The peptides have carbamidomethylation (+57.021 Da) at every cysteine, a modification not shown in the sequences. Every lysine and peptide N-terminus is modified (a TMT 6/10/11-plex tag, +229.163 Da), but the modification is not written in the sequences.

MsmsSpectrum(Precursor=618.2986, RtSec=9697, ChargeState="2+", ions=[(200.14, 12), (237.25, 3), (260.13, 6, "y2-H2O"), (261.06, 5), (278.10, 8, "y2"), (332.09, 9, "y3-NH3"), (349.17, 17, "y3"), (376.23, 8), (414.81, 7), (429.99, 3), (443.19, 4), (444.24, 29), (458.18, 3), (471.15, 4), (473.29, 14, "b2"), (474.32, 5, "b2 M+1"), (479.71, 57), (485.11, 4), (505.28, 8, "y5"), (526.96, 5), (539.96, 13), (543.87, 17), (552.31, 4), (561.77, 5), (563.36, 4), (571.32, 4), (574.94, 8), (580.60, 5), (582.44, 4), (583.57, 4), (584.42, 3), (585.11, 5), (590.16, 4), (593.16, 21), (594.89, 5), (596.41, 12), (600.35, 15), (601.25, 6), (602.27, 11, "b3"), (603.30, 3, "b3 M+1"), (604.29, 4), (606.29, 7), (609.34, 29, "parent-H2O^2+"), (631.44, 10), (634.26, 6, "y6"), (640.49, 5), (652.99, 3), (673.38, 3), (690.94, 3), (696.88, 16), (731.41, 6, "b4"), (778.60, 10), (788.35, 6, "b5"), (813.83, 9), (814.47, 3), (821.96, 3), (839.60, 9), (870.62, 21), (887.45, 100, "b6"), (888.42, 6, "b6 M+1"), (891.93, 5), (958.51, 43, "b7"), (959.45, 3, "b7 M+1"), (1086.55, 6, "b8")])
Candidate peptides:
1. GWEEGVAQM (confidence 99%)
Modified residues: only the fixed ones
Chemical formula: C51[13C]4H83N12[15N]O17S
Calculated monoisotopic mass: 1234.5855 Da
Precursor error: -2.3 ppm
Organism: Rattus norvegicus
Residues the ladder does not order: G1-W2

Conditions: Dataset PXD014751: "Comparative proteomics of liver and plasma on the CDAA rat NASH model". Sampled organism(s): Rattus norvegicus. The sample: strain: Han Wistar (RjHan:WI); time: 12 weeks on diet; diet: CDAA and CSAA animals mixed in one TMT plex. Peptides were produced with trypsin as the protease. MS2 spectra: CID, acquired on Orbitrap Fusion Lumos. Fragment masses are of low resolution, good to about 0.5 m/z.